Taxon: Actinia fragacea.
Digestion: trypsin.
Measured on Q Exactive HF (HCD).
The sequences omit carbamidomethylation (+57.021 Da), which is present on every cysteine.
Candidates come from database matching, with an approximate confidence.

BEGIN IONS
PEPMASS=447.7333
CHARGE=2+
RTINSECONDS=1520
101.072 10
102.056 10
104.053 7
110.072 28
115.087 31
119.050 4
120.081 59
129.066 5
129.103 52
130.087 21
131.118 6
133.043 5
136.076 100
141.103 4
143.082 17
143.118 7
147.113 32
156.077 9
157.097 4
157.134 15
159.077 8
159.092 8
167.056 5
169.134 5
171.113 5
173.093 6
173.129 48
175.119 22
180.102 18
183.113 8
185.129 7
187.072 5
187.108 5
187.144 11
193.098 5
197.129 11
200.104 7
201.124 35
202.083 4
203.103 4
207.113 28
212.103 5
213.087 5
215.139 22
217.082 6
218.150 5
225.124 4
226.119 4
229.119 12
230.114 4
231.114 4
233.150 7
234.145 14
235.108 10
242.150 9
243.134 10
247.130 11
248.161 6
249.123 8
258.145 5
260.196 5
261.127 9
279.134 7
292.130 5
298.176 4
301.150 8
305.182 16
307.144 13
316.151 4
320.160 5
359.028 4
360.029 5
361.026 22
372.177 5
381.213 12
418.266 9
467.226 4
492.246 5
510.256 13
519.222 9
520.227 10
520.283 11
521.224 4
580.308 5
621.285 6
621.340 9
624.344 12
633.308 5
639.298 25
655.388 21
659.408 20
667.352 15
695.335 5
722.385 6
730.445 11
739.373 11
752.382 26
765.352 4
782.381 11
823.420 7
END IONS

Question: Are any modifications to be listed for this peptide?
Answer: The answer is no.

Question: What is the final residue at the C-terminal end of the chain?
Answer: K = lysine.

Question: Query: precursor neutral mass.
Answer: Applying (m/z − 1.00728) × 2 yields 893.452 Da.

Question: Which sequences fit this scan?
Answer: AALEEFSK
Confidence: firm, 99%

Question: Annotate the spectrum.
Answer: y1 (147.113); y2 (234.145); y3 (381.213); y4 (510.256); y5 (639.298); y6 (752.382); y7 (823.420); b2 (143.082); y1-H2O (129.103); y1-NH3 (130.087); y4-H2O (492.246); y5-H2O (621.285); a2 (115.087); internal-LEE (372.177); E immonium (102.056); F immonium (120.081)

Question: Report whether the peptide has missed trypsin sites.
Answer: Missed sites: 0.

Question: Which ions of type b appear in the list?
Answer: b2.

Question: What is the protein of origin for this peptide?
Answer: SWI/SNF complex subunit SMARCC2-like (LOC116287162, A0A6P8H2M2, Actinia tenebrosa), residues 715 to 722.

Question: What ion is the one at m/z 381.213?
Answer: The peak at m/z 381.213 is y3: the last 3 residues (FSK), charge 1+.